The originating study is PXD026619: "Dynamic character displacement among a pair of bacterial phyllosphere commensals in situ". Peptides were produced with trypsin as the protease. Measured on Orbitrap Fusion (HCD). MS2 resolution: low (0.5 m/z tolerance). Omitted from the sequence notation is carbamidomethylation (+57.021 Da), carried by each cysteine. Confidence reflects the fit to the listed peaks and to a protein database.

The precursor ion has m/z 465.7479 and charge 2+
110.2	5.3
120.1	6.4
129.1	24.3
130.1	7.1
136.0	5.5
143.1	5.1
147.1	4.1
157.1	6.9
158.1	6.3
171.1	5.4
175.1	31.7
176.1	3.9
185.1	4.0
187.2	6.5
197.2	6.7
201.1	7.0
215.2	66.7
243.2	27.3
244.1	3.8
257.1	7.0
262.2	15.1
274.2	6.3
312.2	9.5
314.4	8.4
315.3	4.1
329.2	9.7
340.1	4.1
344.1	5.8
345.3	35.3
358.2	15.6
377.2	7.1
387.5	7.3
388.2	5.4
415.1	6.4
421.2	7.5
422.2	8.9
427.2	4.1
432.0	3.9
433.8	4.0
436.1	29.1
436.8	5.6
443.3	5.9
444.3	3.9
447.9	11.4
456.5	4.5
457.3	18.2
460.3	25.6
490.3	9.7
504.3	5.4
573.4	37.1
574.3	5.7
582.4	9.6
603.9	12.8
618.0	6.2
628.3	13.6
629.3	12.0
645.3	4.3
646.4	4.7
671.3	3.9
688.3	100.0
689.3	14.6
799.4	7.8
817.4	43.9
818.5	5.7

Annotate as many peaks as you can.
175.1 = y1 +R; 274.2 = y2 +V; 345.3 = y3 +A; 460.3 = y4 +D; 573.4 = y5 +I; 688.3 = y6 +D; 817.4 = y7 +E; 243.2 = b2 +IE; 358.2 = b3 +D; 799.4 = y7-H2O; 340.1 = b3-H2O; 215.2 = a2; 574.3 = y5 M+1; 689.3 = y6 M+1; 818.5 = y7 M+1

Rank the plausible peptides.
1. IEDIDAVR (confidence 99%)

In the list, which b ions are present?
b2 and b3.

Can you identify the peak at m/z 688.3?
m/z 688.3 = y6; the last 6 residues (DIDAVR), charge 1+.